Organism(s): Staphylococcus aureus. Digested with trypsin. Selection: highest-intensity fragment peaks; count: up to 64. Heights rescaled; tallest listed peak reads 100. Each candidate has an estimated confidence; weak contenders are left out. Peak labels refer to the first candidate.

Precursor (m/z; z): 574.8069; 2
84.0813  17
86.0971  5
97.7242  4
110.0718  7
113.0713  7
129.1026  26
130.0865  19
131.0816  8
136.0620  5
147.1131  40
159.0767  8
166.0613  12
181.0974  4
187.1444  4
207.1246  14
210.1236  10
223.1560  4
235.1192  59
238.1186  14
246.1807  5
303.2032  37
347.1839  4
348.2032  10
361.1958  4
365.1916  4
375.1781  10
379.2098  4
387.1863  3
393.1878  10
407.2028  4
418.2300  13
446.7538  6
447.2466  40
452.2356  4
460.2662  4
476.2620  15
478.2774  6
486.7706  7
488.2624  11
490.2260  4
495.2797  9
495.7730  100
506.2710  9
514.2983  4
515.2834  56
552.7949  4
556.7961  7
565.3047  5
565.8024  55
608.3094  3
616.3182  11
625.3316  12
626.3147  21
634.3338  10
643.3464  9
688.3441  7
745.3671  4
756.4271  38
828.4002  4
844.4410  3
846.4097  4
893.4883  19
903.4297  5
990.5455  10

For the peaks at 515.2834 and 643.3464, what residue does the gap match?
The peaks are 128.0630 apart, matching glutamine (Q) with residue mass 128.0586.

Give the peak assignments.
147.1131 = y1+ +K, 246.1807 = y2+ +V, 303.2032 = y3+ +G, 418.2300 = y4+ +N[Deamidated], 515.2834 = y5+ +P, 643.3464 = y6+ +Q, 756.4271 = y7+ +I, 893.4883 = y8+ +H, 447.2466 = y8++, 990.5455 = y9+ +P, 495.7730 = y9++, 159.0767 = b2+ +GT, 393.1878 = b4+ +PH, 506.2710 = b5+ +I, 634.3338 = b6+ +Q, 846.4097 = b8+ +PN[Deamidated], 903.4297 = b9+ +G, 129.1026 = y1-H2O+, 130.0865 = y1-NH3+, 626.3147 = y6-NH3+, 238.1186 = b3-H2O+, 375.1781 = b4-H2O+, 488.2624 = b5-H2O+, 616.3182 = b6-H2O+, 828.4002 = b8-H2O+, 131.0816 = a2+, 365.1916 = a4+, 478.2774 = a5+, 565.8024 = p-H2O++, 207.1246 = internal PH-CO, 235.1192 = internal PH, 348.2032 = internal PHI, 379.2098 = internal HIQ, 476.2620 = internal PHIQ, 688.3441 = internal PHIQPN[Deamidated], 84.0813 = immonium K-NH3, 86.0971 = immonium L/I, 110.0718 = immonium H

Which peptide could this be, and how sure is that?
GTPHIQPN[Deamidated]GVK, probability 0.99

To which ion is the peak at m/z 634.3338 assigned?
The peak at m/z 634.3338 comes from b6+, that is, the first 6 residues (GTPHIQ), charge 1+.

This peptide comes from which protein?
Purine nucleoside phosphorylase DeoD-type (deoD_2, A0A5S9I4W0), residues 4 to 14; number of other genes with the same peptide: 2.

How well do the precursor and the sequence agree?
The theoretical m/z is 574.8066, which gives an error of +0.6 ppm.